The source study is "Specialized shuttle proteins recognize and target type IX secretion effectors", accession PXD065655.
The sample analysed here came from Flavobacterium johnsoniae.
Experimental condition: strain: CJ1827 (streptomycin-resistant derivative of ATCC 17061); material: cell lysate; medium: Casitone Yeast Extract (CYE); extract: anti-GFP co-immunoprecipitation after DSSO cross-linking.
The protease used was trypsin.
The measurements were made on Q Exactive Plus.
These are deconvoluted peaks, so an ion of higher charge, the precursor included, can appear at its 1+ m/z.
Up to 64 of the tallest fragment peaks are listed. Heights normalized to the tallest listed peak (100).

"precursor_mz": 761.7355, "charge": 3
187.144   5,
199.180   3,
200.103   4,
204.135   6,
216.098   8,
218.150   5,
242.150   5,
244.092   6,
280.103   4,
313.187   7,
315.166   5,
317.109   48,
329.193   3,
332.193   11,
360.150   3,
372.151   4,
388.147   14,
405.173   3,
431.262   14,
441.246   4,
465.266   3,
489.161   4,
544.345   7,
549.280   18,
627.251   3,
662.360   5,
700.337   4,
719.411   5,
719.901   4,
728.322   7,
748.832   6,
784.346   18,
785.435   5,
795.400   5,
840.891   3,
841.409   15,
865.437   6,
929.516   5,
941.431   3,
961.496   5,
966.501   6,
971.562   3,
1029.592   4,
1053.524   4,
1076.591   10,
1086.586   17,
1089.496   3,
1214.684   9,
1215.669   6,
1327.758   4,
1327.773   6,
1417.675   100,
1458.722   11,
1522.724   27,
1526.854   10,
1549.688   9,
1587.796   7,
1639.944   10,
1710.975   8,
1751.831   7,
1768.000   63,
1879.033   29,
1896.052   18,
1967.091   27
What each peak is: y2 218.150 | y3 332.193 | y4 431.262 | y5 544.345 | y9 971.562 | y10 1086.586 | y11 1214.684 | y12 1327.758 | y14 1526.854 | y15 1639.944 | y16 1710.975 | y17 1768.000 | y18 1896.052 | y19 1967.091 | b3 317.109 | b4 388.147 | y3-NH3 315.166 | y13-H2O++ 719.411 | y13-NH3++ 719.901 | y18-NH3 1879.033 | a4 360.150 | int AQ 200.103 | int EN-CO 216.098 | int QL 242.150 | int EN 244.092 | int LAQ 313.187 | int GDAQ 372.151
Suggested sequence: [Carbamidomethyl]-SGDAQGALAQLKDAENLIVNAK (60%); SGD[Carbamidomethyl]AQGALAQLKDAENLIVNAK (15%)
The doubt is over which residue is modified.
Measured neutral mass: 2282.185 Da